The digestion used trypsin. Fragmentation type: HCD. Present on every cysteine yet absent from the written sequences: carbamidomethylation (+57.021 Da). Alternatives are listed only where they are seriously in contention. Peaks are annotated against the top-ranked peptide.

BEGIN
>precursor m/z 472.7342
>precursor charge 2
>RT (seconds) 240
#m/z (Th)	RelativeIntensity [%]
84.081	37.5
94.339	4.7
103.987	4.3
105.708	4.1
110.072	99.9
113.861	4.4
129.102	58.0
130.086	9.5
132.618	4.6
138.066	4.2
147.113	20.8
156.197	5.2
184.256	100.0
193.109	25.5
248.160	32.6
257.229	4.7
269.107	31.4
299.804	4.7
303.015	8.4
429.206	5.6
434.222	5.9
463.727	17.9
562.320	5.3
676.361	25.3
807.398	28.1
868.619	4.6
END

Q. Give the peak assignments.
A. 147.113 y1 +K, 248.160 y2 +T, 434.222 y4 +GE, 562.320 y5 +K, 676.361 y6 +N, 807.398 y7 +M, 269.107 b2 +HM, 129.102 y1-18, 130.086 y1-17, 463.727 p-18^2, 429.206 int NKGE, 84.081 imm K-17, 110.072 imm H

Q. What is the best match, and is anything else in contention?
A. HMNKGETK (99%)

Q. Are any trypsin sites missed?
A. Cleavage was missed after K4, for a total of 1.